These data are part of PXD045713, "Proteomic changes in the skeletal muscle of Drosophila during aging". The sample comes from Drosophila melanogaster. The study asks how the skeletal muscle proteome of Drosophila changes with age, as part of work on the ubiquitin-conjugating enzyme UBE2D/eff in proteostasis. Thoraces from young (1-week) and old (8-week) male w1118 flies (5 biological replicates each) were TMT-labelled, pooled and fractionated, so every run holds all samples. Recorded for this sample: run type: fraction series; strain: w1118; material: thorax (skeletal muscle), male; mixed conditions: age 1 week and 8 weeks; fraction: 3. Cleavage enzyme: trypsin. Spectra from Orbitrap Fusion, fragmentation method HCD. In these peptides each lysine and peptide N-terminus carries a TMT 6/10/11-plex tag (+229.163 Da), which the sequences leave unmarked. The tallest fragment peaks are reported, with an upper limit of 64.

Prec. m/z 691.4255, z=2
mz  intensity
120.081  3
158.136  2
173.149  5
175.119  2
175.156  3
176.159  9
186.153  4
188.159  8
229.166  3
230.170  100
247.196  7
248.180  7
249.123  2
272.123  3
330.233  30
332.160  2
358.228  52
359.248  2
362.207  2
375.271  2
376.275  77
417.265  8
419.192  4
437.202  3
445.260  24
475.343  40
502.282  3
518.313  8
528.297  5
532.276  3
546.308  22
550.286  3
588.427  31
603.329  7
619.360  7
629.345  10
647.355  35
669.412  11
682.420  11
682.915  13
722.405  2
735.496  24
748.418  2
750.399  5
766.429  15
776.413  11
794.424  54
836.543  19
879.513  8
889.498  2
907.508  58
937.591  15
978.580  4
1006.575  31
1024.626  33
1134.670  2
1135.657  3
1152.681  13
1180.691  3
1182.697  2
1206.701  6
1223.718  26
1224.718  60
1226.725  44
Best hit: QSTTFLVK
Conf.: near certain
PTMs: only the fixed ones | Precursor mass error: -1.3 ppm | Matched intensity: 75% | Source protein: IP11925p (CT33083, Q9VBT8) | Position in protein: 71-78 | Neutral mass: 1380.836 Da | Order taken from the database: none
Peak assignments: y1 (376.275), y2 (475.343), y3 (588.427), y4 (735.496), y5 (836.543), y6 (937.591), y7 (1024.626), b1 (358.228), b2 (445.260), b3 (546.308), b4 (647.355), b5 (794.424), b6 (907.508), b7 (1006.575), y1-NH3 (359.248), b3-H2O (528.297), b4-H2O (629.345), b5-H2O (776.413), b6-H2O (889.498), a1 (330.233), a2 (417.265), a3 (518.313), a4 (619.360), a5 (766.429), a6 (879.513), a7 (978.580), precursor-H2O^2 (682.420), precursor-NH3^2 (682.915), internal TF (249.123), internal TFL (362.207), internal STTF (437.202), immonium F (120.081), whole tag (230.170)